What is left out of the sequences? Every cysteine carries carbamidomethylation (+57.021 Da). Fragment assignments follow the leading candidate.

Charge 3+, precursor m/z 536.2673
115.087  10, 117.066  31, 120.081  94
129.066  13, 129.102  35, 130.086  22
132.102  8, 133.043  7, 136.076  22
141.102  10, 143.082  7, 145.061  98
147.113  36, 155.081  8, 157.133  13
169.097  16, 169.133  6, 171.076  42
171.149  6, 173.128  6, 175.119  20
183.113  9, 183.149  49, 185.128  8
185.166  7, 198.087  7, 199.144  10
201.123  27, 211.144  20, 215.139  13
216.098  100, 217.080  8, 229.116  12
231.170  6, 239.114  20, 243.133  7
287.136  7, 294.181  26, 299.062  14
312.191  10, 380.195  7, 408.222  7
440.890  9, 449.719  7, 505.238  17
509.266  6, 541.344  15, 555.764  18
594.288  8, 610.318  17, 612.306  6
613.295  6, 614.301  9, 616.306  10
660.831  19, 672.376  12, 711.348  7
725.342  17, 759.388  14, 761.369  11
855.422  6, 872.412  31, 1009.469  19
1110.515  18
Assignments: int(AA-CO) (115.087), a2 (117.066), immonium F (120.081), int(GA) (129.066), y1-H2O (129.102), y1-NH3 (130.086), int(AP-CO) (141.102), int(AA) (143.082), b2 (145.061), y1 (147.113), int(AP) (169.097), int(PI-CO) (183.149), b3-H2O (198.087), int(PI) (211.144), int(IT) (215.139), b3 (216.098), int(DT) (217.080), int(TH) (239.114), b4 (287.136), y2 (294.181), int(PIT) (312.191), y3 (408.222), y8++ (505.238), y4 (509.266), y9++ (555.764), y5 (610.318), y10++ (612.306), y11++ (660.831), int(PITHFD) (711.348), y6 (725.342), y7 (872.412), y8 (1009.469), y9 (1110.515)
Plausible peptides:
1. SGAAPITHFDTTNFK (99%)
Mods: none; Chemical formula: C72H107N19O23; Calculated mass: 1605.7787 Da; Precursor mass error: +0.8 ppm; Matched intensity: 70%; Measured neutral mass: 1605.780 Da; Residues whose order the peaks leave open: S1-G2

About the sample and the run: Sample details: organism: human gut metagenome; material: feces. Protein digestion was performed with trypsin. Mass spectrometer used: Q Exactive HF.